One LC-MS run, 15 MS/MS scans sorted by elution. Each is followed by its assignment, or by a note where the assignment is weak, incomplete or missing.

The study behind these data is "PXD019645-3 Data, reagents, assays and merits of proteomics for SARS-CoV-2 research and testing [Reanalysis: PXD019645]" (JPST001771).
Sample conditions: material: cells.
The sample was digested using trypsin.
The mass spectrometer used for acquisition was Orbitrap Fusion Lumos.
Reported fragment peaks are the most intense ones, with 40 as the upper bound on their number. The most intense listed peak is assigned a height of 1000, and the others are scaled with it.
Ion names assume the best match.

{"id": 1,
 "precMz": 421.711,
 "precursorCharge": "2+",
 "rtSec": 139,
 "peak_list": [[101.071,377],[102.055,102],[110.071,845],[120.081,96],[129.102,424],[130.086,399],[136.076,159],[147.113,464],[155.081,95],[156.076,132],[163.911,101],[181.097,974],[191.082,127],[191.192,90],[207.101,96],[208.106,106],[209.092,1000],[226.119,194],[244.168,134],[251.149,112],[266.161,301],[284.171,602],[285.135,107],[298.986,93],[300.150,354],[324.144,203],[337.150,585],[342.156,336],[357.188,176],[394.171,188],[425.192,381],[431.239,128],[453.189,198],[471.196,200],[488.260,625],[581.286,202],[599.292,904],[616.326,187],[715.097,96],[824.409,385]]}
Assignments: 147.11 [y1]; 284.17 [y2]; 431.24 [y3]; 488.26 [y4]; 357.19 [y6^2]; 129.10 [y1-H2O]; 130.09 [y1-NH3]; 266.16 [y2-H2O]; 599.29 [y5-NH3]; 300.15 [y5-NH3^2]; 209.09 [b2-H2O]; 337.15 [b3-H2O]; 394.17 [b4-H2O]; 102.06 [a1]; 226.12 [int. PQ]; 285.14 [int. FH]; 342.16 [int. GFH]; 101.07 [imm. Q]; 110.07 [imm. H]; 120.08 [imm. F]
Proposed sequence: EPQGFHK 99%
Modified residues: none | Chemical formula: C38H55N11O11 | Cleavages seen: 5 of 6 | Observed mass: 841.407 Da

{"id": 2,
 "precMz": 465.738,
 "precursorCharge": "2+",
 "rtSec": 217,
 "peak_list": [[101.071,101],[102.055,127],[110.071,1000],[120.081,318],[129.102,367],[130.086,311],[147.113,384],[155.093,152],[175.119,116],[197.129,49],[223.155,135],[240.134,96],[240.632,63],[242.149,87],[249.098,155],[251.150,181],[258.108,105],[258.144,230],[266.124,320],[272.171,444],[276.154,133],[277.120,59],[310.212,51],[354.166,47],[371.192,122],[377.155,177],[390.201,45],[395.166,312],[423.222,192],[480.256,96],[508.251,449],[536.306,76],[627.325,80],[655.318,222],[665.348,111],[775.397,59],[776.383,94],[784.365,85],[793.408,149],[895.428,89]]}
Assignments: 147.11 [y1]; 276.15 [y2]; 423.22 [y3]; 536.31 [y4]; 665.35 [y5]; 793.41 [y6]; 266.12 [b2]; 395.17 [b3]; 508.25 [b4]; 655.32 [b5]; 784.37 [b6]; 129.10 [y1-H2O]; 130.09 [y1-NH3]; 258.14 [y2-H2O]; 775.40 [y6-H2O]; 776.38 [y6-NH3]; 249.10 [b2-NH3]; 377.16 [b3-H2O]; 480.26 [a4]; 627.33 [a5]; 258.11 [int. QE]; 277.12 [int. FE]; 371.19 [int. QEI]; 390.20 [int. EIF]; 101.07 [imm. Q]; 102.06 [imm. E]; 110.07 [imm. H]; 120.08 [imm. F]
Proposed sequence: HQEIFEK 99%
Modified residues: none | Chemical formula: C42H63N11O13 | Cleavages seen: 6 of 6 | Observed mass: 929.461 Da

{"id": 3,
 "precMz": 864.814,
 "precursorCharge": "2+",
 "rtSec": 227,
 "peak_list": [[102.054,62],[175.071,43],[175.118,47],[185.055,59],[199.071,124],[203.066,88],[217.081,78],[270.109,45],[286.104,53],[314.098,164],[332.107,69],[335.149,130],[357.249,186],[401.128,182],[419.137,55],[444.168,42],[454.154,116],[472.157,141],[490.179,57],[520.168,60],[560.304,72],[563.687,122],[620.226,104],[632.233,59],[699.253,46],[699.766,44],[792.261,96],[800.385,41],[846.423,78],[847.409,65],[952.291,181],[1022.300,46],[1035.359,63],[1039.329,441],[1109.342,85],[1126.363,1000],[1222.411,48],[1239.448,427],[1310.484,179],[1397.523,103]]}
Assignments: 175.12 [y1]; 335.15 [y2]; 632.23 [y4]; 792.26 [y5]; 952.29 [y6]; 1039.33 [y7]; 520.17 [y7^2]; 1126.36 [y8]; 563.69 [y8^2]; 1239.45 [y9]; 620.23 [y9^2]; 1310.48 [y10]; 1397.52 [y11]; 699.25 [y11^2]; 203.07 [b2]; 332.11 [b3]; 419.14 [b4]; 490.18 [b5]; 1022.30 [y7-NH3]; 1109.34 [y8-NH3]; 1222.41 [y9-NH3]; 185.06 [b2-H2O]; 314.10 [b3-H2O]; 401.13 [b4-H2O]; 175.07 [a2]; 199.07 [int. SE-H2O]; 217.08 [int. SE]; 102.05 [imm. E]
Proposed sequence: DSESALSSC(cam)C(cam)C(cam)HC(cam)R 99%
Modified residues: carbamidomethylation on C9, carbamidomethylation on C10, carbamidomethylation on C11 and carbamidomethylation on C13 | Chemical formula: C62H101N23O27S4 | Cleavages seen: 11 of 13 | Observed mass: 1727.613 Da

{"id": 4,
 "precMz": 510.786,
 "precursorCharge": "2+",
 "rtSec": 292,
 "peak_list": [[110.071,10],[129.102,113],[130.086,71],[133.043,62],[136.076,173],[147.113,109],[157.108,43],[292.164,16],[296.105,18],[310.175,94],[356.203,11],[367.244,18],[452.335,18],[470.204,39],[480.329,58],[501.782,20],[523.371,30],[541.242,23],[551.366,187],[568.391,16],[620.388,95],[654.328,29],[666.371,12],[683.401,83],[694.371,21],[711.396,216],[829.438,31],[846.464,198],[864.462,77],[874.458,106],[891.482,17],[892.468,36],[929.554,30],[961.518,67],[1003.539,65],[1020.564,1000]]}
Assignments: 147.11 [y1]; 310.18 [y2]; 470.20 [y3]; 541.24 [y4]; 654.33 [y5]; 864.46 [y7]; 367.24 [b3]; 480.33 [b4]; 551.37 [b5]; 711.40 [b6]; 356.20 [b6^2]; 874.46 [b7]; 129.10 [y1-H2O]; 130.09 [y1-NH3]; 292.16 [y2-H2O]; 694.37 [b6-NH3]; 452.34 [a4]; 523.37 [a5]; 683.40 [a6]; 846.46 [a7]; 501.78 [precursor-H2O^2]; 1020.56 [precursor]; 133.04 [imm. C(cam)]; 136.08 [imm. Y]
Proposed sequence: RPILAC(cam)YK 99%
Modified residues: carbamidomethylation on C6 | Chemical formula: C46H77N13O11S | Cleavages seen: 6 of 7 | Observed mass: 1019.557 Da

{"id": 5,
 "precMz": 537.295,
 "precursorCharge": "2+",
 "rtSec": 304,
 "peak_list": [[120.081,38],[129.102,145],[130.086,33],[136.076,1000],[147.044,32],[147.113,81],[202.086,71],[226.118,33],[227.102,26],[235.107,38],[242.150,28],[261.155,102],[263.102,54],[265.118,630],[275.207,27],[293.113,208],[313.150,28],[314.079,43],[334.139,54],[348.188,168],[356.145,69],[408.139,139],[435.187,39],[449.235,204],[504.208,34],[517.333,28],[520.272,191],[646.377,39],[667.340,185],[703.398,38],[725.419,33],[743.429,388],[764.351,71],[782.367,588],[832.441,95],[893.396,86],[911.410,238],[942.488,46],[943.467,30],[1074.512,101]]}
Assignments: 147.11 [y1]; 517.33 [y4]; 646.38 [y5]; 743.43 [y6]; 129.10 [y1-H2O]; 130.09 [y1-NH3]; 725.42 [y6-H2O]; 226.12 [b2-H2O]; 227.10 [b2-NH3]; 313.15 [b3-H2O]
Proposed sequence: KDSPEEKIK 90%
Modified residues: none | Chemical formula: C46H80N12O17 | Cleavages seen: 4 of 8 | Observed mass: 1072.575 Da

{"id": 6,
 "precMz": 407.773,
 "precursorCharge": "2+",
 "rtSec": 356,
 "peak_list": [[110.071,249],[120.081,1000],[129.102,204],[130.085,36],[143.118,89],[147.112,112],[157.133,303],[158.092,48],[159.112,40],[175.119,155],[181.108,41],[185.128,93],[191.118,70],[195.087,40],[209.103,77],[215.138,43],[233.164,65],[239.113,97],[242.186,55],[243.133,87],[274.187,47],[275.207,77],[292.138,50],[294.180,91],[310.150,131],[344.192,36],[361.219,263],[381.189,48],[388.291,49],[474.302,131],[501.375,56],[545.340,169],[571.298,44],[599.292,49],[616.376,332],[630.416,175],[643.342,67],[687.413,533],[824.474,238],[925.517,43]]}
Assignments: 147.11 [y1]; 275.21 [y2]; 388.29 [y3]; 501.38 [y4]; 630.42 [y5]; 185.13 [b2]; 129.10 [y1-H2O]; 130.09 [y1-NH3]; 157.13 [a2]
Proposed sequence: ALELIKK 40%; ALELLKK 30%; AIELLKK 30%
I/L variants: identical fragment masses.
Observed mass: 813.531 Da

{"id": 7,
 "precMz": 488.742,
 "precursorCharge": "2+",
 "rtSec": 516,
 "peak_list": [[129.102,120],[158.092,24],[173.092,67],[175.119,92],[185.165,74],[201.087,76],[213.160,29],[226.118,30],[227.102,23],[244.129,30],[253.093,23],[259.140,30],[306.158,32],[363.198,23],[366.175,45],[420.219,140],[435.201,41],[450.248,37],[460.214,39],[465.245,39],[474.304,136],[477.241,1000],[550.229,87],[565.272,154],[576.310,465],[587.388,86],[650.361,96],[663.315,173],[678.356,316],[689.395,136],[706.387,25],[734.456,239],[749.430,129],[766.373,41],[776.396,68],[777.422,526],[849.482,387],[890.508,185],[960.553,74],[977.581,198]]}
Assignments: 175.12 [y1]; 306.16 [y2]; 435.20 [y3]; 550.23 [y4]; 663.32 [y5]; 776.40 [y6]; 201.09 [b2]; 158.09 [y1-NH3]; 173.09 [a2]
Proposed sequence: AEILDEMR 90%
Modified residues: none | Chemical formula: C40H69N11O15S | Cleavages seen: 6 of 7 | Observed mass: 975.469 Da

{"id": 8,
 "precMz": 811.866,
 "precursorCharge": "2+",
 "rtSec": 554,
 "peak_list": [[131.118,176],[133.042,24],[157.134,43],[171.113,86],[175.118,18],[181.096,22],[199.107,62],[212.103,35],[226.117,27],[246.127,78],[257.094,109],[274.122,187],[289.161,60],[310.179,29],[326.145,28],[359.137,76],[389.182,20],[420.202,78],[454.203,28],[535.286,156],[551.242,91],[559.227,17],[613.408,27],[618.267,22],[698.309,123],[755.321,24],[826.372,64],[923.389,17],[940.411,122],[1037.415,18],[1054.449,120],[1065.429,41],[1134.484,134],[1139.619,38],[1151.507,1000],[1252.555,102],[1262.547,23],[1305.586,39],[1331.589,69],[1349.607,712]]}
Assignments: 175.12 [y1]; 289.16 [y3]; 420.20 [y4]; 551.24 [y5]; 698.31 [y6]; 826.37 [y7]; 940.41 [y8]; 1054.45 [y9]; 1151.51 [y10]; 1252.56 [y11]; 1349.61 [y12]; 755.32 [y13^2]; 274.12 [b2]; 923.39 [y8-NH3]; 1134.48 [y10-NH3]; 618.27 [y11-NH3^2]; 1331.59 [y12-H2O]; 246.13 [a2]; 171.11 [int. PT-CO]; 181.10 [int. PT-H2O]; 199.11 [int. PT]; 212.10 [int. PN]; 326.15 [int. PNN]; 359.14 [int. C(cam)PT]; 454.20 [int. PNNQ]; 133.04 [imm. C(cam)]
Proposed sequence: IC(cam)PTPNNQFMMGGR 99%
Modified residues: carbamidomethylation on C2 | Chemical formula: C67H107N21O20S3 | Cleavages seen: 12 of 13 | Observed mass: 1621.717 Da

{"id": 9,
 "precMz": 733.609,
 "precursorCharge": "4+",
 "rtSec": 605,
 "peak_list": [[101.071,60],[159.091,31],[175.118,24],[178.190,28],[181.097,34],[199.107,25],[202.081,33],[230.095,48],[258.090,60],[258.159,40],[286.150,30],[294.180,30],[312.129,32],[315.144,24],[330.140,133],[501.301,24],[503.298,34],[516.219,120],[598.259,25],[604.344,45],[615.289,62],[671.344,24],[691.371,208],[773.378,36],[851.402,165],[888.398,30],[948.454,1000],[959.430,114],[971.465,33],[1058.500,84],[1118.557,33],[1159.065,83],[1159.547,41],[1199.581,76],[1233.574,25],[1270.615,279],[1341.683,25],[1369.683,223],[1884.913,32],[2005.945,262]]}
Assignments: 175.12 [y1]; 503.30 [y4]; 604.34 [y5]; 691.37 [y6]; 851.40 [y7]; 948.45 [y8]; 1118.56 [y10]; 1233.57 [y11]; 2005.95 [y18]; 1159.07 [y21^2]; 202.08 [b2]; 330.14 [b3]; 516.22 [b4]; 615.29 [b5]; 1884.91 [b17]; 312.13 [b3-H2O]; 598.26 [b5-NH3]; 181.10 [int. PT-H2O]; 199.11 [int. PT]; 230.10 [int. PC(cam)-CO]; 258.09 [int. PC(cam)]; 315.14 [int. QW]; 101.07 [imm. Q]; 159.09 [imm. W]
Proposed sequence: NSQWVPTLPNSSHHLDAVPC(cam)STTINR 99%
Modified residues: carbamidomethylation on C20 | Chemical formula: C125H195N39O41S | Cleavages seen: 14 of 25 | Observed mass: 2930.407 Da

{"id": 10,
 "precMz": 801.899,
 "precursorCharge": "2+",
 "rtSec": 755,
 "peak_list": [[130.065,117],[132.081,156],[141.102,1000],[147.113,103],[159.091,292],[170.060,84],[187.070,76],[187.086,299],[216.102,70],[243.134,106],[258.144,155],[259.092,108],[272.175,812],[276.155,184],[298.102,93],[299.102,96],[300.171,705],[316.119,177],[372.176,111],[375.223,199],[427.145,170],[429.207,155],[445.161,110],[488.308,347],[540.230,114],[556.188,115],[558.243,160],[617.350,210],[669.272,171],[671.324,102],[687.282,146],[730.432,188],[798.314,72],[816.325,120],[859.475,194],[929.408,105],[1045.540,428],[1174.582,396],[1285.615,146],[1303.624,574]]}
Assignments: 147.11 [y1]; 276.16 [y2]; 375.22 [y3]; 488.31 [y4]; 617.35 [y5]; 730.43 [y6]; 859.48 [y7]; 1045.54 [y9]; 1174.58 [y10]; 1303.62 [y11]; 300.17 [b2]; 258.14 [y2-H2O]; 1285.62 [y11-H2O]; 272.18 [a2]; 187.07 [int. EG]; 243.13 [int. EL]; 259.09 [int. EE]; 372.18 [int. EEL]; 159.09 [imm. W]
Proposed sequence: LWEEGEELELVEK 99%
Modified residues: none | Chemical formula: C72H111N15O26 | Cleavages seen: 10 of 12 | Observed mass: 1601.783 Da

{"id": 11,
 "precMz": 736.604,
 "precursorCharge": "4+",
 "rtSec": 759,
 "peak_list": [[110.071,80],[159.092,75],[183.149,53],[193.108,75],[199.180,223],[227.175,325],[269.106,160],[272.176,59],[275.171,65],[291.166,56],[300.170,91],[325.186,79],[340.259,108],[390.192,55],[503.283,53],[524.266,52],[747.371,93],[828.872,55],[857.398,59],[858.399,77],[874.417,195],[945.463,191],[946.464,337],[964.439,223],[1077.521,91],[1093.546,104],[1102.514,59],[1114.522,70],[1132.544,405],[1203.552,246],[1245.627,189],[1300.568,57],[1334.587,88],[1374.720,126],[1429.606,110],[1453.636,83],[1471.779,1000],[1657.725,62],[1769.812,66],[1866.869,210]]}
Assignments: 291.17 [y3]; 1300.57 [y11]; 1429.61 [y12]; 828.87 [y14^2]; 1769.81 [y15]; 1866.87 [y16]; 964.44 [b9]; 1077.52 [b10]
Proposed sequence: KLMSSNSTDLPLNIEC(cam)FMNDKDVSGK 90%
Modified residues: carbamidomethylation on C16 | Chemical formula: C123H203N33O44S3 | Cleavages seen: 7 of 25 | Observed mass: 2942.387 Da

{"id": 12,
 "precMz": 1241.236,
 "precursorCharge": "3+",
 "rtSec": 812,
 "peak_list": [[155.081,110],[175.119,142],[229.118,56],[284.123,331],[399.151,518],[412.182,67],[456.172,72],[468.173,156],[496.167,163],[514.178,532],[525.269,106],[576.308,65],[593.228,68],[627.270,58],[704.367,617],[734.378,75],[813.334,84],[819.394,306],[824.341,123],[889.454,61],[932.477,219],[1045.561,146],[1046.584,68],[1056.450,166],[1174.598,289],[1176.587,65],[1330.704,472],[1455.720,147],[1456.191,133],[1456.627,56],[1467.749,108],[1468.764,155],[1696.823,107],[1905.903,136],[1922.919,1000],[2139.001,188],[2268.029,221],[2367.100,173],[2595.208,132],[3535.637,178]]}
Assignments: 175.12 [y1]; 576.31 [y5]; 704.37 [y6]; 819.39 [y7]; 932.48 [y8]; 1045.56 [y9]; 1174.60 [y10]; 1330.70 [y12]; 1467.75 [y13]; 734.38 [y13^2]; 1696.82 [y15]; 1922.92 [y17]; 2139.00 [y19]; 2268.03 [y20]; 2367.10 [y21]; 2595.21 [y23]; 3535.64 [y33]; 284.12 [b3]; 1905.90 [y17-NH3]; 155.08 [int. PG]; 229.12 [int. DL]; 399.15 [int. DPGE]; 456.17 [int. PEND]; 514.18 [int. PGEDD]; 593.23 [int. PENDH]; 1468.76 [y13 isotope]
Proposed sequence: ADPGEDDLGGTVDIVESEPENDHGVELLDQNSSIR 98%
Modified residues: none | Chemical formula: C153H241N43O65 | Cleavages seen: 17 of 34 | Observed mass: 3720.686 Da

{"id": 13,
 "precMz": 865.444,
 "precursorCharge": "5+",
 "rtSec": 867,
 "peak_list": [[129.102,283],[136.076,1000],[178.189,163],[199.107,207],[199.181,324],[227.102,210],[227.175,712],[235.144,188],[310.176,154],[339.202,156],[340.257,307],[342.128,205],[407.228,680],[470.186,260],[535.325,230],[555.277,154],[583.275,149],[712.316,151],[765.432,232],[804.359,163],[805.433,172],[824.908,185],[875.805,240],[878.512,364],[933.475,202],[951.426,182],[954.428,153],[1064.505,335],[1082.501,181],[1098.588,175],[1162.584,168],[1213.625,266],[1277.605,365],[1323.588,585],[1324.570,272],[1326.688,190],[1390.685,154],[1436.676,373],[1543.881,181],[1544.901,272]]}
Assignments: 310.18 [y2]; 407.23 [y3]; 535.33 [y4]; 765.43 [y6]; 878.51 [y7]; 1543.88 [y13]; 875.81 [y22^3]; 804.36 [b7]; 951.43 [b8]; 1064.51 [b9]; 1323.59 [b12]; 1436.68 [b13]; 129.10 [y1-H2O]; 199.11 [int. PE-CO]; 227.10 [int. PE]; 339.20 [int. PLQ]; 342.13 [int. PED]; 470.19 [int. PEDQ]; 583.28 [int. PEDQL]; 712.32 [int. PEDQLE]; 136.08 [imm. Y]
Proposed sequence: VTSTDHYFLSDGLYVPEDQLENQKPLQLDVIMVKPYK 90%
Modified residues: none | Chemical formula: C197H304N46O61S | Cleavages seen: 12 of 36 | Observed mass: 4322.184 Da

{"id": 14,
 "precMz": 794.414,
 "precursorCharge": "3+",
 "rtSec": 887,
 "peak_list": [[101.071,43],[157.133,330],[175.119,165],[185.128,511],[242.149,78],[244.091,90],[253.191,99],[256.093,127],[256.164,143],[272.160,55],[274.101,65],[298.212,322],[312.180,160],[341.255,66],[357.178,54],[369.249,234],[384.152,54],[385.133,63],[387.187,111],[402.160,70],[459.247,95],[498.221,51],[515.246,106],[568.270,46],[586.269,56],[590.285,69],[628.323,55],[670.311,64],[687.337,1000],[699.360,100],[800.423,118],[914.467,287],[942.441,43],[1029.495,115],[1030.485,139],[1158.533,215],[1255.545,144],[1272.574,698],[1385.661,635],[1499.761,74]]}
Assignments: 175.12 [y1]; 312.18 [y2]; 459.25 [y3]; 590.29 [y4]; 687.34 [y5]; 800.42 [y6]; 914.47 [y7]; 1029.50 [y8]; 515.25 [y8^2]; 1158.53 [y9]; 1272.57 [y10]; 1385.66 [y11]; 185.13 [b2]; 298.21 [b3]; 369.25 [b4]; 670.31 [y5-NH3]; 1255.55 [y10-NH3]; 157.13 [a2]; 341.26 [a4]; 242.15 [int. LQ]; 244.09 [int. QD]; 256.09 [int. DSA-H2O]; 256.16 [int. AIA]; 272.16 [int. SAI]; 274.10 [int. DSA]; 357.18 [int. LQD]; 387.19 [int. DSAI]; 402.16 [int. QDSA]; 101.07 [imm. Q]
Proposed sequence: LAIALQDSAIINEDNLPMFHR 99%
Modified residues: none | Chemical formula: C105H169N29O32S | Cleavages seen: 14 of 20 | Observed mass: 2380.220 Da

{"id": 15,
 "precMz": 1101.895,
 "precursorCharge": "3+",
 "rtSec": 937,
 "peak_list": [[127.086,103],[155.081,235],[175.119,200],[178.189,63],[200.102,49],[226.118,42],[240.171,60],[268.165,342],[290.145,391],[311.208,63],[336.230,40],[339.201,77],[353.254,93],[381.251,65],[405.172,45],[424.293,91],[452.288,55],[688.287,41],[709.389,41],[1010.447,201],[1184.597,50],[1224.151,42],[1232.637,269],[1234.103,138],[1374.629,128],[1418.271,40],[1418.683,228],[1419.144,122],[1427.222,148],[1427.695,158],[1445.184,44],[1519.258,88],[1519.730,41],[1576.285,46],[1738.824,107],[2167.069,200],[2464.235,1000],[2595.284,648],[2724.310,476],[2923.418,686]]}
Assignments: 175.12 [y1]; 290.15 [y2]; 405.17 [y3]; 688.29 [y6]; 1010.45 [y9]; 1738.82 [y15]; 2167.07 [y19]; 2464.24 [y22]; 1232.64 [y22^2]; 2595.28 [y23]; 2724.31 [y24]; 2923.42 [y26]; 155.08 [b2]; 268.17 [b3]; 381.25 [b4]; 452.29 [b5]; 709.39 [b7]; 1374.63 [y12-NH3]; 127.09 [a2]; 240.17 [a3]; 353.25 [a4]; 424.29 [a5]; 200.10 [int. AQ]; 226.12 [int. PQ]; 339.20 [int. LPQ]
Proposed sequence: GPLLAQEMPTVSVLEYALPQRPPQGPEDDR 90%
Modified residues: none | Chemical formula: C145H231N39O47S | Cleavages seen: 14 of 29 | Observed mass: 3302.663 Da